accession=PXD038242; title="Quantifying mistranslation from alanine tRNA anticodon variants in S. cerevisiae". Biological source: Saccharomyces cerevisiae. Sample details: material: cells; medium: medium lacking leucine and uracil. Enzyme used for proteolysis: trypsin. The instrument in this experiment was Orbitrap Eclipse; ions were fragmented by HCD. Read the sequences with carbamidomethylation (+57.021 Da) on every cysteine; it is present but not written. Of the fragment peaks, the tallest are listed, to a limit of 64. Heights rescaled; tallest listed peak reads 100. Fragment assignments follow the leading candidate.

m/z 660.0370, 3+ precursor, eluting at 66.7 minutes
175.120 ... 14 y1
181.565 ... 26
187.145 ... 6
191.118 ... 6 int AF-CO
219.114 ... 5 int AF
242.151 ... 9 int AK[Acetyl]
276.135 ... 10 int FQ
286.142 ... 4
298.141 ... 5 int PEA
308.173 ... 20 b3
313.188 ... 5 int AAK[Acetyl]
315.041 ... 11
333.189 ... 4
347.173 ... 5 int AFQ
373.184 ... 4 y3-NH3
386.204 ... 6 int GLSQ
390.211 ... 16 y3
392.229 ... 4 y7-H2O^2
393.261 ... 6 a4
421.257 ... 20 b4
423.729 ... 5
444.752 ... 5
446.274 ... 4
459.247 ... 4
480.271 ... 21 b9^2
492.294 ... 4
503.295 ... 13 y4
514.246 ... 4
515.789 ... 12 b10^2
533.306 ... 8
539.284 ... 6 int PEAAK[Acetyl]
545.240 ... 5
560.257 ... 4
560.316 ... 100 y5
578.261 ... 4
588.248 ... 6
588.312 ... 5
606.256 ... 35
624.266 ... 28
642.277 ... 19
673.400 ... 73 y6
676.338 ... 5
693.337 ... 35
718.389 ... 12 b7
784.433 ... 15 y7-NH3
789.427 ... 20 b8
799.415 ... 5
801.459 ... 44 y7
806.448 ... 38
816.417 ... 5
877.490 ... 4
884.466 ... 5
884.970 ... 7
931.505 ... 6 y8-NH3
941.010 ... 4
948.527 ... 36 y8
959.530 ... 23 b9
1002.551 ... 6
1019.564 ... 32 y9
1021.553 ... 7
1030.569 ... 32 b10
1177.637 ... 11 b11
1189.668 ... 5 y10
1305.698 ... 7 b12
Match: LGHLPEAAK[Acetyl]AFQIGLSQR (prob. 0.99)
Mods: acetylation on K9 | Error: +4.8 ppm | Matched intensity: 66% | Cleavages seen: 12 of 17 | Organism: Saccharomyces cerevisiae | Measured neutral mass: 1977.089 Da